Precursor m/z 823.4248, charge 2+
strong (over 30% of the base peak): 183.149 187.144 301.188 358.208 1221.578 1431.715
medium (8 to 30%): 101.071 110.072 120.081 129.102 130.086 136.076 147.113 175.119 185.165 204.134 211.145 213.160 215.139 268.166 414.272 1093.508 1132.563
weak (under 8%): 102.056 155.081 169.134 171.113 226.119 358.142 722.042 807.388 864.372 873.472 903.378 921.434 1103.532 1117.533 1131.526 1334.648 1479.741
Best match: TLPIGAGDDQTYLPGK
Probability correct: 0.99
Cleavages seen: 8 of 15; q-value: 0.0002; Protein: ODAD1 central coiled coil region domain-containing protein (Tb11.01.7750, Q381H7); Position in protein: 473-488; Measured neutral mass: 1644.835 Da; Residues the ladder does not order: T1-L2, G5-A6, G7-Y12
Peak identities: imm. Q 101.071, y1-H2O 129.102, y1-NH3 130.086, imm. Y 136.076, y1 147.113, internal PG 155.081, internal IG 171.113, internal LP-CO 183.149, a2 187.144, y2 204.134, internal LP 211.145, b2 215.139, internal PIG 268.166, y3 301.188, y4 414.272, y10 1093.508, y12 1221.578, y13 1334.648, y14 1431.715

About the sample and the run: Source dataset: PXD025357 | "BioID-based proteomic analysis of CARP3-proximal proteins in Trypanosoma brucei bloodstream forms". Sample from Trypanosoma brucei. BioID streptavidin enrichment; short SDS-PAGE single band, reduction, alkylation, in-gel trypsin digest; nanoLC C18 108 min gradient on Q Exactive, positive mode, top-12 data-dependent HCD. The digesting enzyme was trypsin. The spectra were recorded on Q Exactive. Fragments with a clear isotope pattern were recalculated as singly charged ions.